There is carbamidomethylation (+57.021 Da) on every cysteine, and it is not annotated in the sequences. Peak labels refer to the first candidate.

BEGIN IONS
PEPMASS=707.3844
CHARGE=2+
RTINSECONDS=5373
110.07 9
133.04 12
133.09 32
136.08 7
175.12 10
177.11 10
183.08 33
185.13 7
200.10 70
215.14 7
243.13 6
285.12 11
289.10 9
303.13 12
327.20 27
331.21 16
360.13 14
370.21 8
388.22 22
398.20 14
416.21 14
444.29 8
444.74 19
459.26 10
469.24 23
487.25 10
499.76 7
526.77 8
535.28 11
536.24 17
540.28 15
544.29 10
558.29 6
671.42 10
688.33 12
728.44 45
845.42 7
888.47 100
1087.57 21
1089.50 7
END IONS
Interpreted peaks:
175.12: y1 +R
331.21: y3 +GV
444.29: y4 +L
671.42: y7 +GGL
728.44: y8 +G
888.47: y9 +C
444.74: y9 2+
1087.57: y11 +AQ
544.29: y11 2+
360.13: int(AQC)
133.04: C(cam) immonium
Hits:
* VARAQCGGGLLGVR: 90%
Mods: only the fixed ones
Theoretical neutral mass: 1412.7671 Da
Mass error: -9.1 ppm
Matched intensity: 38%
Species: Homo sapiens

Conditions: Origin (species): Homo sapiens. The technique used to fragment the peptides was HCD.